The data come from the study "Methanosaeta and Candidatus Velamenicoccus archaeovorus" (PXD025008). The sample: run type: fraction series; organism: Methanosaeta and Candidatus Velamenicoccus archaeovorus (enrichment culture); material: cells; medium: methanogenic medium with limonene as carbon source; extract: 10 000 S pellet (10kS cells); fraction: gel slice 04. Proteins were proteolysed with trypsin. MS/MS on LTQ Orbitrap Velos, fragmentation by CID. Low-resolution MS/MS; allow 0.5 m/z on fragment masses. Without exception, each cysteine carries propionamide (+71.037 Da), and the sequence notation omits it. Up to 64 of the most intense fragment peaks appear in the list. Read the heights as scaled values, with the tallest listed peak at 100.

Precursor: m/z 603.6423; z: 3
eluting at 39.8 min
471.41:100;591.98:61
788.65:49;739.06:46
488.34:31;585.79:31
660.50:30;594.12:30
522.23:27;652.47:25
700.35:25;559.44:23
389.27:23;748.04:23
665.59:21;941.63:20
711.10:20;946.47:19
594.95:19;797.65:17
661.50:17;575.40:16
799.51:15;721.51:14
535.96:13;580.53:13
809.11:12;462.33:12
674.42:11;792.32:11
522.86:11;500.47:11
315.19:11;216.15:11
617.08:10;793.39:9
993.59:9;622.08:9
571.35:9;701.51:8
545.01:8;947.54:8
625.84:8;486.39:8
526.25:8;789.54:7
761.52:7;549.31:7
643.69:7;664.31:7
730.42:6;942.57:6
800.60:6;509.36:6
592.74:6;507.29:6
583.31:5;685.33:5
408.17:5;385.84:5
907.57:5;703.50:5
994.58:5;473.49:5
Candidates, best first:
1. SQVFSTAADNQTAVTIR | 0.99
Modified residues: none | Elemental formula: C76H125N23O28 | Calculated mass: 1807.9064 Da | Precursor error: -0.8 ppm | Bond coverage: 14 of 16 | Precursor neutral mass: 1807.905 Da
Peak labels: b2 at 216.15, b3 at 315.19, y3 at 389.27, b4 at 462.33, y4-NH3 at 471.41, y4 at 488.34, y9-H2O 2+ at 500.47, y9 2+ at 509.36, y10 2+ at 545.01, b5 at 549.31, y5 at 559.44, b11 2+ at 575.40, y11 2+ at 580.53, b12-H2O 2+ at 617.08, b12 2+ at 625.84, b13-H2O 2+ at 652.47, y6 at 660.50, y13-H2O 2+ at 665.59, y13 2+ at 674.42, b7-H2O at 703.50, b14 2+ at 711.10, b7 at 721.51, y14-H2O 2+ at 739.06, y14 2+ at 748.04, b15 2+ at 761.52, y7 at 788.65, y7 M+1 at 789.54, b8 at 792.32, y15 2+ at 797.65, b16-H2O 2+ at 809.11, b9 at 907.57